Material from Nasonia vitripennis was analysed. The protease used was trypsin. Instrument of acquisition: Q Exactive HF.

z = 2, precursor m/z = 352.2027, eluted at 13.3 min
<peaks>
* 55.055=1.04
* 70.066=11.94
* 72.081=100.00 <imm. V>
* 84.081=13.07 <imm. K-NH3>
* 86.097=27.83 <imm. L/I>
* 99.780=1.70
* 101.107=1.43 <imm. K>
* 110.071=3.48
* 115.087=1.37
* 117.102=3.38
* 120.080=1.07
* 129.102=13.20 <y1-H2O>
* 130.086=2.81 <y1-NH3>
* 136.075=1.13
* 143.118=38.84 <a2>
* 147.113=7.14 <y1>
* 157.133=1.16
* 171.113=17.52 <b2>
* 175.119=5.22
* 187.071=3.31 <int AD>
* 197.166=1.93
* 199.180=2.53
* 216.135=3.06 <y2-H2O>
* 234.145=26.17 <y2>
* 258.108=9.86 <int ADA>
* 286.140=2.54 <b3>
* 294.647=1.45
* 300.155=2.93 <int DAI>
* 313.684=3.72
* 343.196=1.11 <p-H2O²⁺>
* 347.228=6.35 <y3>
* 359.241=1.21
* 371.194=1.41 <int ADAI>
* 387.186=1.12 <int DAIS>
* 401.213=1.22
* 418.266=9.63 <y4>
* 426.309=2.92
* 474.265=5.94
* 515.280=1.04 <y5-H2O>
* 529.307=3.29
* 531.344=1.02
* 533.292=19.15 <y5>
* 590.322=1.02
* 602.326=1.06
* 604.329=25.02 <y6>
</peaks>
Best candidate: VADAISK
Probability correct: 99%
Chemical formula: C30H54N8O11; Calculated monoisotopic mass: 702.3912 Da; Matched intensity: 85%; Bond coverage: 6 of 6; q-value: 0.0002; Precursor neutral mass: 702.391 Da